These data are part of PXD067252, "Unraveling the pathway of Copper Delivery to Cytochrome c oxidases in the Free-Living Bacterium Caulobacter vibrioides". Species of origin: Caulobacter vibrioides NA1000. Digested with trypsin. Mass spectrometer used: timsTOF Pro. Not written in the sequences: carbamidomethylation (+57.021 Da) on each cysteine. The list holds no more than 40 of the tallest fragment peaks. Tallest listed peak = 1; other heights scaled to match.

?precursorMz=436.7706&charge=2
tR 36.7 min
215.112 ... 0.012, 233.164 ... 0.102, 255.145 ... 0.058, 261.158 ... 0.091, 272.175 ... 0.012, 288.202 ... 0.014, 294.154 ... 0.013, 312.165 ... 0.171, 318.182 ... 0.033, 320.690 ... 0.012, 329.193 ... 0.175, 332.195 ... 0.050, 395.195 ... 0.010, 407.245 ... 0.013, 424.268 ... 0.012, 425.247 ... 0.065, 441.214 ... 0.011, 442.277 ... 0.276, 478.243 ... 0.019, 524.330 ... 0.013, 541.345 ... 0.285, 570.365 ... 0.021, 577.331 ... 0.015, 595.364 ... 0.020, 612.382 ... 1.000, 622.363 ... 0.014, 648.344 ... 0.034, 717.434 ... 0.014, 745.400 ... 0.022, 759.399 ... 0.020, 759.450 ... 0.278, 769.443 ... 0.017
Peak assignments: 233.164 [a(2)], 255.145 [y(2)-17], 261.158 [b(2)], 272.175 [y(2)], 312.165 [y(3)-17], 318.182 [internal FAV], 329.193 [y(3)], 332.195 [b(3)], 424.268 [y(4)-18], 425.247 [y(4)-17], 442.277 [y(4)], 541.345 [y(5)], 612.382 [y(6)], 759.450 [y(7)]
First choice: LFAVLGPR
Match probability: 99%
Modifications: none; Theoretical neutral mass: 871.5280 Da; Mass error: -1.5 ppm; Bonds covered: 6 of 7; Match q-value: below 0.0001; Species: Caulobacter vibrioides; Neutral mass: 871.527 Da